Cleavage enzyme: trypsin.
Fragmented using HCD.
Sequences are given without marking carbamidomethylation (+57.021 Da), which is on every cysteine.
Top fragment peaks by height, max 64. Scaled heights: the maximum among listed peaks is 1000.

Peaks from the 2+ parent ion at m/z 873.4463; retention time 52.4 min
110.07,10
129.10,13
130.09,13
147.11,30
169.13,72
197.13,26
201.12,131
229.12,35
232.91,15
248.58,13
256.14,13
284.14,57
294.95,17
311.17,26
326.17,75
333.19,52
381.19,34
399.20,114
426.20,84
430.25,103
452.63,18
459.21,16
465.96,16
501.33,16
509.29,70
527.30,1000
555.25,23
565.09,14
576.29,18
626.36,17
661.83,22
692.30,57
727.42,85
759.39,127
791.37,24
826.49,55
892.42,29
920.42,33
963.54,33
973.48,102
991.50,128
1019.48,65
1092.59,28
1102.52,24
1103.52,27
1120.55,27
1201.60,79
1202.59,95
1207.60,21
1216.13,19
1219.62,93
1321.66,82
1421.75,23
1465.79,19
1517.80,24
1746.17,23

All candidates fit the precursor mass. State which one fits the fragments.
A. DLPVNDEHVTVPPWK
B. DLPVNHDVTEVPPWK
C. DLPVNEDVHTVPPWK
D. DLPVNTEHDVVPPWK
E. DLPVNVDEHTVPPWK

Choice A, DLPVNDEHVTVPPWK. How many b and y ions match? 19 for A, 15 for B, 16 for C, 13 for D and 15 for E.

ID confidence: 99%
What each peak is:
  147.11 y1
  333.19 y2
  430.25 y3
  527.30 y4
  626.36 y5
  727.42 y6
  826.49 y7
  963.54 y8
  1092.59 y9
  1207.60 y10
  1321.66 y11
  1517.80 y13
  759.39 y13²⁺
  229.12 b2
  326.17 b3
  920.42 b8
  1019.48 b9
  1120.55 b10
  1219.62 b11
  129.10 y1-H2O
  130.09 y1-NH3
  509.29 y4-H2O
  1102.52 b10-H2O
  1103.52 b10-NH3
  1201.60 b11-H2O
  1202.59 b11-NH3
  201.12 a2
  892.42 a8
  991.50 a9
  169.13 PV-CO internal
  197.13 PV internal
  256.14 PW-CO internal
  284.14 PW internal
  311.17 PVN internal
  381.19 PPW internal
  426.20 PVND internal
  555.25 PVNDE internal
  692.30 PVNDEH internal
  110.07 imm(H)